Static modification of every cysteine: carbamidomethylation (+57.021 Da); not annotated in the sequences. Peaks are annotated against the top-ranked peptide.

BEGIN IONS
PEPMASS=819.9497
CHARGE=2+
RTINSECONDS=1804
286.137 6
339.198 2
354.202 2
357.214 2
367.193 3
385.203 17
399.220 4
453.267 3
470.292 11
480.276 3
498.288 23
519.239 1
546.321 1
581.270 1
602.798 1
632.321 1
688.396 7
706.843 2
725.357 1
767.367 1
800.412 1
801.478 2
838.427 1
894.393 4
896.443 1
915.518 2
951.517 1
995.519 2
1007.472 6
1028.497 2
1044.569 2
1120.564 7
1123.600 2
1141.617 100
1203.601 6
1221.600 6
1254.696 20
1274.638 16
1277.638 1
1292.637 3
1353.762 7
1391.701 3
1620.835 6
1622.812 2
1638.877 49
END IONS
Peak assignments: y5 = 546.321, y7 = 688.396, y8 = 801.478, y9 = 915.518, y10 = 1044.569, y11 = 1141.617, y12 = 1254.696, y13 = 1353.762, b3 = 286.137, b4 = 385.203, b5 = 498.288, b8 = 838.427, b9 = 951.517, y11-H2O = 1123.600, b4-H2O = 367.193, b5-H2O = 480.276, a4 = 357.214, a5 = 470.292
Candidate: EGVVIPENIAAQTAVK
Match confidence: confident
Other contenders: -
Calculated monoisotopic mass: 1637.8988 Da; Precursor mass error: -8.5 ppm; Share of listed intensity explained: 61%; Bonds covered: 8 of 15; From protein: Phosphoribosylaminoimidazole-succinocarboxamide synthase (PDIGIT_LOCUS8902, A0A9W4UJ45); Precursor neutral mass: 1637.885 Da; Residues whose order the peaks leave open: E1-V3, Q12-K16

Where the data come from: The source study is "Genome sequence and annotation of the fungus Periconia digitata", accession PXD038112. Organism: Periconia digitata. The sample: strain: Y3 (CNCM I-4278); material: mycelium. The proteins underwent trypsin digestion. Analysis was carried out on timsTOF Pro.